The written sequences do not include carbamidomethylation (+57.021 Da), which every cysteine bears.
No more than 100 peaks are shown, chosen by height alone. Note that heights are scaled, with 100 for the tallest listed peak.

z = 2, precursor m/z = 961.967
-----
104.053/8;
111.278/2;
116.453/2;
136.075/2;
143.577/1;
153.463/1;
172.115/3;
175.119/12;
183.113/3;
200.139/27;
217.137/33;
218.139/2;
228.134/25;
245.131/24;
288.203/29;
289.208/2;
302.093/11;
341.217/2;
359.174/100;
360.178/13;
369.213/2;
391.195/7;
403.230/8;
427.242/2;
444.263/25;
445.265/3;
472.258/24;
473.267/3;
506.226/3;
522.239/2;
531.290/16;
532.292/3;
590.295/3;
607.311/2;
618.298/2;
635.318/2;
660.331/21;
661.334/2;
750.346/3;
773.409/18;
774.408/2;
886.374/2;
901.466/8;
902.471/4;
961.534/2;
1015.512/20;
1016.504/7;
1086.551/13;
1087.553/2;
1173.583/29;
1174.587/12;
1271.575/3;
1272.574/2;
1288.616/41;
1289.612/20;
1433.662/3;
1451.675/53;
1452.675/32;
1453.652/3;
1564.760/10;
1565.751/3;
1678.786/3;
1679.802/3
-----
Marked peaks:
175.12,y1 +R
288.20,y2 +L
403.23,y3 +D
531.29,y4 +Q
660.33,y5 +E
773.41,y6 +L
901.47,y7 +Q
1015.51,y8 +N
1086.55,y9 +A
1173.58,y10 +S
1288.62,y11 +D
1451.68,y12 +Y
1564.76,y13 +I
1678.79,y14 +N
245.13,b2 +MI
359.17,b3 +N
472.26,b4 +I
635.32,b5 +Y
750.35,b6 +D
1271.58,y11-NH3
1433.66,y12-H2O
618.30,b5-NH3
217.14,a2
444.26,a4
200.14,int(IN-CO)
228.13,int(IN)
341.22,int(INI)
391.20,int(NIY)
506.23,int(NIYD)
104.05,imm M
136.08,imm Y
218.14,a2 isotope
289.21,y2 isotope
360.18,b3 isotope
445.27,a4 isotope
532.29,y4 isotope
661.33,y5 isotope
774.41,y6 isotope
902.47,y7 isotope
1087.55,y9 isotope
1174.59,y10 isotope
1272.57,y11-NH3 isotope
1289.61,y11 isotope
1452.68,y12 isotope
1565.75,y13 isotope
1679.80,y14 isotope
Sequence: MINIYDSANQLEQDLR [almost certain, 99%]
PTMs: none | Calculated mass: 1921.9204 Da | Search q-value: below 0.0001 | Source protein: UPF0342 protein BSQ49_03390 (BSQ49_03390, A0A3Q8CCN0) | Organism: Liquorilactobacillus hordei | Neutral mass: 1921.919 Da | Residues whose order the peaks leave open: M1-I2

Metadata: Experimental condition: organism: Liquorilactobacillus hordei; strain: TMW 1.1822; material: whole culture cells; treatment: none (single culture); time: 10 hour; medium: water kefir medium. Peptides were generated by digestion with trypsin. Instrument: Q Exactive HF, HCD.